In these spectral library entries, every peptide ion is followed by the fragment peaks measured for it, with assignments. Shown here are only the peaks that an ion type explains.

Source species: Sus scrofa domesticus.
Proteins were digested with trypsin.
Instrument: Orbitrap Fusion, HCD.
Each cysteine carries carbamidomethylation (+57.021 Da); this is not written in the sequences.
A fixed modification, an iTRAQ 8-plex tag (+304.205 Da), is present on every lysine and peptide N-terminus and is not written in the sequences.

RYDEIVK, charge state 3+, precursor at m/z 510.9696
(136.076 142) "Y immonium"
(231.158 154) "b(1)^2"
(370.204 944) "b(3)^2"
(434.725 808) "b(4)^2"
(451.314 1000) "y(1)"
(461.305 92) "b(1)"
(491.268 228) "b(5)^2"
(550.384 239) "y(2)"
(722.373 238) "b(3)-NH3"
(739.400 344) "b(3)"
(840.450 106) "a(4)"
(851.417 207) "b(4)-NH3"
(868.445 389) "b(4)"
(953.536 88) "a(5)"
(981.525 163) "b(5)"
(1080.600 106) "b(6)"
Conf.: very high

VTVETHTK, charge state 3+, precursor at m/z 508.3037
(110.071 1000) "H immonium"
(305.207 312) "whole tag"
(336.209 250) "y(3)-H2O^2"
(345.214 134) "y(3)^2"
(376.281 101) "a(1)"
(386.732 83) "y(4)-H2O^2"
(404.276 695) "b(1)"
(451.314 667) "y(1)"
(487.314 352) "b(2)-H2O"
(505.325 411) "b(2)"
(552.362 589) "y(2)"
(576.399 70) "a(3)"
(586.383 125) "b(3)-H2O"
(604.392 251) "b(3)"
(671.406 71) "y(3)-H2O"
(689.417 156) "y(3)"
(733.436 441) "b(4)"
(790.462 117) "y(4)"
(816.471 175) "b(5)-H2O"
(834.483 162) "b(5)"
Conf.: very high